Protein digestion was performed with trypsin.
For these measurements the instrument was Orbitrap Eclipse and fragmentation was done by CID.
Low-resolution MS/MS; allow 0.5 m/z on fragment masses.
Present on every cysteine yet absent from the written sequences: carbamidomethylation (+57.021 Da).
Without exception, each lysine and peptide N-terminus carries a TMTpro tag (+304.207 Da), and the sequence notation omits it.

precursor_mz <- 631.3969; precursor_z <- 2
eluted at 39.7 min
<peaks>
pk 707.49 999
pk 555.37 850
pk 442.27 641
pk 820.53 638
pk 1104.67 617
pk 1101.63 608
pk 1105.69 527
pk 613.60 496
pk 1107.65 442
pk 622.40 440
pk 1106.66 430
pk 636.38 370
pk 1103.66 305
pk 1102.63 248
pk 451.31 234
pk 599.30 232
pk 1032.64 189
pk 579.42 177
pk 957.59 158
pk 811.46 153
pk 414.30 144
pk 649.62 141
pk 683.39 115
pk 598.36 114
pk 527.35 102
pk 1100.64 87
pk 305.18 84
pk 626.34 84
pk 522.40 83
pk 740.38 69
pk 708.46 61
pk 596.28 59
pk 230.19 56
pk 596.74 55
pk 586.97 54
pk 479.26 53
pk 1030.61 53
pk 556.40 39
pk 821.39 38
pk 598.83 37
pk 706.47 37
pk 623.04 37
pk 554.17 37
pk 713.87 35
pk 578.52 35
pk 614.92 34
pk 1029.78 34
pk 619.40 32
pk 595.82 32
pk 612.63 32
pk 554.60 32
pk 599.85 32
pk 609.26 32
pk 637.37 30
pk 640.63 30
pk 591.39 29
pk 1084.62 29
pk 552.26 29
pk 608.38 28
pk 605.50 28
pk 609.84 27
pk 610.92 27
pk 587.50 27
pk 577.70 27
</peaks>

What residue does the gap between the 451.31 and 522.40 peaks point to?
The peaks are 71.09 apart, matching alanine (A) with residue mass 71.04.

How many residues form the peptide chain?
7 residues in total.

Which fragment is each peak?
{"a_1": 414.30, "b_1": 442.27, "y_1": 451.31, "y_2": 522.40, "a_2": 527.35, "b_2": 555.37, "b_2 isotope": 556.40, "y_3": 579.42, "a_3": 598.36, "b_3-H2O": 608.38, "y_4-NH3": 619.40, "parent-H2O(2+)": 622.40, "b_3": 626.34, "y_4": 636.38, "y_4 isotope": 637.37, "b_4": 683.39, "y_5": 707.49, "y_5 isotope": 708.46, "b_5": 740.38, "b_6": 811.46, "y_6": 820.53, "y_6 isotope": 821.39}

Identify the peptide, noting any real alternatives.
1) HIAGGAK [very strong]

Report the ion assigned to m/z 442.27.
That's b_1 at m/z 442.27, in other words the first residue (H), charge 1+.